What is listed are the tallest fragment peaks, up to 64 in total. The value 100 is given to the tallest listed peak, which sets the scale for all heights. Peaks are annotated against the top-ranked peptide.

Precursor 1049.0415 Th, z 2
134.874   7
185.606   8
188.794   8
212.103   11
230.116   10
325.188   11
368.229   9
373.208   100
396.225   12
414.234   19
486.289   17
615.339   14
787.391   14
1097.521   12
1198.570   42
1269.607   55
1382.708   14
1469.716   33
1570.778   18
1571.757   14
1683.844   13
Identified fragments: 373.208 y3 | 486.289 y4 | 615.339 y5 | 787.391 y7 | 1097.521 y9 | 1198.570 y10 | 1269.607 y11 | 1382.708 y12 | 1469.716 y13 | 1570.778 y14 | 1683.844 y15 | 230.116 b3 | 414.234 b5 | 212.103 b3-18 | 325.188 b4-18 | 396.225 b5-18
Candidate peptides:
#1 GATLALTSLATYFGDELPEK | 99%
Modifications: none; Theoretical neutral mass: 2096.0678 Da; Precursor mass error: +0.3 ppm; Share of listed intensity explained: 90%; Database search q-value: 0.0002

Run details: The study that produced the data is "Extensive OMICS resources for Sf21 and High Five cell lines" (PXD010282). Species in the dataset: Spodoptera frugiperda and Trichoplusia ni. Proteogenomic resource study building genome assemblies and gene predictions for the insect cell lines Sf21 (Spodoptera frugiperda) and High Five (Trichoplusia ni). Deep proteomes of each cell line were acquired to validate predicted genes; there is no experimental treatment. Recorded for this sample: strain: High Five; material: cells; extract: tryptic peptides, high pH reversed-phase prefractionated; method: MaxQuant Andromeda peak list, HCD FTMS. Cleavage enzyme: trypsin. The software merged each recognised isotope cluster into one peak at charge 1.